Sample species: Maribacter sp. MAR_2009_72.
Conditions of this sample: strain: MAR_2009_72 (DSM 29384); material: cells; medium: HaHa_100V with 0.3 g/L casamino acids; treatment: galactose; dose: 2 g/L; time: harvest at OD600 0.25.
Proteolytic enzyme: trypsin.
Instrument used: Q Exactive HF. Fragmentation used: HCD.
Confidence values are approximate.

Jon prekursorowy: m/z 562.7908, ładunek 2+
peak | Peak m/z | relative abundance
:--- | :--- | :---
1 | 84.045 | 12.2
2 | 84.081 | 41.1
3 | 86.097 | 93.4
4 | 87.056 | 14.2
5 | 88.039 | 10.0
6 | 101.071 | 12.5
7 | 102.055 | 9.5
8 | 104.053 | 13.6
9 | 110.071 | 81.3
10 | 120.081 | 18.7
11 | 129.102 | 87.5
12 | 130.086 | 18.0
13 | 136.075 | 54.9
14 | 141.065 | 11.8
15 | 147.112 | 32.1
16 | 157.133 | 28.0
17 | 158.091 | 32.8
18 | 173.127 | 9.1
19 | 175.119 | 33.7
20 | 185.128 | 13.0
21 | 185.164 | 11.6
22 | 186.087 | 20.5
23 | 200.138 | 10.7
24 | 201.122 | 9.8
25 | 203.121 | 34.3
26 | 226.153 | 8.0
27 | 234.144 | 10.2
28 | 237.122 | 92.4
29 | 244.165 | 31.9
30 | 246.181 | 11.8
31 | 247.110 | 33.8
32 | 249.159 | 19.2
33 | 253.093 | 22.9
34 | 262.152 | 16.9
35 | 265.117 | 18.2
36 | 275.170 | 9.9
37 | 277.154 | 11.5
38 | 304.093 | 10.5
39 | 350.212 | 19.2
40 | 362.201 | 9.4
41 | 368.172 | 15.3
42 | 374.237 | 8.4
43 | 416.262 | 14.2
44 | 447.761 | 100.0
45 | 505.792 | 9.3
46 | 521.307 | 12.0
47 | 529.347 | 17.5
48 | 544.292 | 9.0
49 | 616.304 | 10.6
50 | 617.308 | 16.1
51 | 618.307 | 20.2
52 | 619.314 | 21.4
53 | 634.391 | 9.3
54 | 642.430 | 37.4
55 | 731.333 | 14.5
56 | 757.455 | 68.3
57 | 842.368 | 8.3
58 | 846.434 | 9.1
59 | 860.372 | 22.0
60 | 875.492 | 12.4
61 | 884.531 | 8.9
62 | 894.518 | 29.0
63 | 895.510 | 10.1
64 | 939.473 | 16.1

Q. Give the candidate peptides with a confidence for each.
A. NASAM(+15.99)LFVGAK
How sure: 99%
Also possible: none in contention

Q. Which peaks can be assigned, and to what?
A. 84.08 immonium K-NH3 | 86.10 immonium L/I | 87.06 a1 | 104.05 immonium M | 120.08 immonium F | 129.10 y1-H2O | 130.09 y1-NH3 | 147.11 y1 | 158.09 a2 | 186.09 b2 | 200.14 y2-H2O | 201.12 y2-NH3 | 275.17 y3 | 374.24 y4 | 521.31 y5 | 634.39 y6 | 875.49 y9-CH4SO
Probable co-eluting peptide: MVHDLILQR (2+, m/z 562.82): 175.12 y1 | 368.17 b3 | 416.26 y3 | 529.35 y4 | 642.43 y5 | 757.46 y6 | 894.52 y7